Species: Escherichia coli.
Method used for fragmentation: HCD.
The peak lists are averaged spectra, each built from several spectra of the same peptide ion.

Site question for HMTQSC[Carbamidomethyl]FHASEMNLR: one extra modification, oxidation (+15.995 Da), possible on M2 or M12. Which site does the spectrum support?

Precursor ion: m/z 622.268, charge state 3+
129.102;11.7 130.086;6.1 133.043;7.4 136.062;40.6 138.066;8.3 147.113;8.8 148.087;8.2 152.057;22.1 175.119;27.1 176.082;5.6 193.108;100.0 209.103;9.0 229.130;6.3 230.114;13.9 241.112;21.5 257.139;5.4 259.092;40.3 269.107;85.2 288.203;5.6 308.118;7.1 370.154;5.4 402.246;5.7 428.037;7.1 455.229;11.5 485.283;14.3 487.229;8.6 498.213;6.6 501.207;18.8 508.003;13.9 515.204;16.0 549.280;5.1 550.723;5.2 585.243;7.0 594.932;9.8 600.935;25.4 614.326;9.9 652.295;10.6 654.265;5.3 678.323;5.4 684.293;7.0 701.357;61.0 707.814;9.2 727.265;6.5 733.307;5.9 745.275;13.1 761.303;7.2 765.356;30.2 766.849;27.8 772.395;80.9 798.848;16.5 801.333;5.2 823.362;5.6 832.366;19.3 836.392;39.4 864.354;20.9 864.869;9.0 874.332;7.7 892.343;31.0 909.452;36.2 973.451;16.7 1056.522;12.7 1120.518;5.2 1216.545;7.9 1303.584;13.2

It is on M12, making the peptide HMTQSC[Carbamidomethyl]FHASEM[Oxidation]NLR. The fragment evidence, b2+ at 269.107, y7+ at 836.392 and b7+ at 892.343, agrees with M12 but not with M2.

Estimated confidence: 99%
What each peak is: y1+ at 175.119 | y2+ at 288.203 | y3+ at 402.246 | y4+ at 549.280 | y5+ at 678.323 | y6+ at 765.356 | y7+ at 836.392 | y8+ at 973.451 | y8++ at 487.229 | y9+ at 1120.518 | y11++ at 684.293 | y13++ at 798.848 | b2+ at 269.107 | b3+ at 370.154 | b4+ at 498.213 | b5+ at 585.243 | b6+ at 745.275 | b7+ at 892.343 | b8++ at 515.204 | b9++ at 550.723 | y4-CH4SO+ at 485.283 | y5-CH4SO+ at 614.326 | y6-CH4SO+ at 701.357 | y7-CH4SO+ at 772.395 | y8-CH4SO+ at 909.452 | y8-CH4SO++ at 455.229 | y9-CH4SO+ at 1056.522 | y10-CH4SO+ at 1216.545 | y11-CH4SO+ at 1303.584 | y11-CH4SO++ at 652.295 | y13-CH4SO++ at 766.849 | b6-H2O+ at 727.265 | b7-H2O+ at 874.332 | a2+ at 241.112 | a7+ at 864.354 | parent-CH4SO+++ at 600.935 | int HA at 209.103 | int TQ at 230.114 | Imm-C(cam) at 133.043